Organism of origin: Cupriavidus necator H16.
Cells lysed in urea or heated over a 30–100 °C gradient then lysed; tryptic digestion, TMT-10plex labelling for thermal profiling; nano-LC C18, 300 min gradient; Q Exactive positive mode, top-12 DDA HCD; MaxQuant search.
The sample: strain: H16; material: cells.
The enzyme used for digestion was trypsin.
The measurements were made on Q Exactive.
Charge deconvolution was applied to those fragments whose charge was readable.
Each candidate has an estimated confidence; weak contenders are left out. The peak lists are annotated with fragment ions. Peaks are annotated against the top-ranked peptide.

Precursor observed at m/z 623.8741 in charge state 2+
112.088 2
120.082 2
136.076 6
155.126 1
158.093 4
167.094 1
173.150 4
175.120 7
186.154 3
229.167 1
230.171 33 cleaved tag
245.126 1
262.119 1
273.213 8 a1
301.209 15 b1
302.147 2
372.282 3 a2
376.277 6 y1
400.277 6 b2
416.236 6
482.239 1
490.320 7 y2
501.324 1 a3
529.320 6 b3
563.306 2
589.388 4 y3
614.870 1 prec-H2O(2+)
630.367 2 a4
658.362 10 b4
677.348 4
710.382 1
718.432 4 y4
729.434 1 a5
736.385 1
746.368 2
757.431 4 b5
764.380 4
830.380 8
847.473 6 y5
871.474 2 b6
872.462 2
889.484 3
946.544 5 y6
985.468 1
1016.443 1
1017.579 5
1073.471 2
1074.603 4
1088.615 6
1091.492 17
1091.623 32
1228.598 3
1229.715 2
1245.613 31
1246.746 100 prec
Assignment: (tmt)-AVEEVNK(tmt) (confidence 99%)
Elemental formula: C49[13C]8H97N11[15N]2O17
Theoretical neutral mass: 1245.7334 Da
Mass error: +0.2 ppm
Matched intensity: 56%
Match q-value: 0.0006
Protein: ABC-type transporter, periplasmic component: HAAT family (livK2, Q0K7B6)
Protein positions: 76-82
Organism: Cupriavidus necator
Neutral mass: 1245.734 Da